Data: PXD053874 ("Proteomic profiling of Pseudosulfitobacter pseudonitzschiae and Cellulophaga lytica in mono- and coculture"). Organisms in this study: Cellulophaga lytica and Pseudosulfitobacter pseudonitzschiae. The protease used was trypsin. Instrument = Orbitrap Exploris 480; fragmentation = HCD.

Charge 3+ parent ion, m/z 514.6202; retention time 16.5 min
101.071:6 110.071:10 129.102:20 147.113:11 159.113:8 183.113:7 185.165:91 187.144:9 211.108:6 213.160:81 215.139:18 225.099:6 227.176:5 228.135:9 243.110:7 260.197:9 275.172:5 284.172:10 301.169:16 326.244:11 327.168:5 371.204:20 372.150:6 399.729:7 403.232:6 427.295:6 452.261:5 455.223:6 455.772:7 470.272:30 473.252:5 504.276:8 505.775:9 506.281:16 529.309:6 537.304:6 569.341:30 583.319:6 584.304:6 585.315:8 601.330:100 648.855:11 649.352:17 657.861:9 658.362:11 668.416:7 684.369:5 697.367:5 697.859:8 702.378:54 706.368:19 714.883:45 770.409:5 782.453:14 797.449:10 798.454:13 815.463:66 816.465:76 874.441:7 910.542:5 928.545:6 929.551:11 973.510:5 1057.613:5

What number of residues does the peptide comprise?
The peptide has 13 residues.

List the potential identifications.
INQEFKNVVVSHK - confident

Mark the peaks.
Imm-Q 101.07 | Imm-H 110.07 | y1-H2O 129.10 | y1 147.11 | b2-NH3 211.11 | b2 228.14 | y2 284.17 | y3 371.20 | internal NQE 372.15 | y4-H2O 452.26 | y8^2 455.77 | y4 470.27 | y9^2 529.31 | y5 569.34 | y10-NH3^2 585.32 | y11-H2O^2 648.86 | y11-NH3^2 649.35 | y11^2 657.86 | y11^2+i 658.36 | y12-NH3^2 706.37 | y12^2 714.88 | y7 782.45 | b7 874.44 | y8 910.54 | b8 973.51 | y9 1057.61
Probably mixed in: VLLTPTQQK [z=2] - b2 213.16 | y2 275.17 | b3 326.24 | y3 403.23 | y4 504.28 | y5 601.33 | y6 702.38 | y7 815.46 | y8 928.55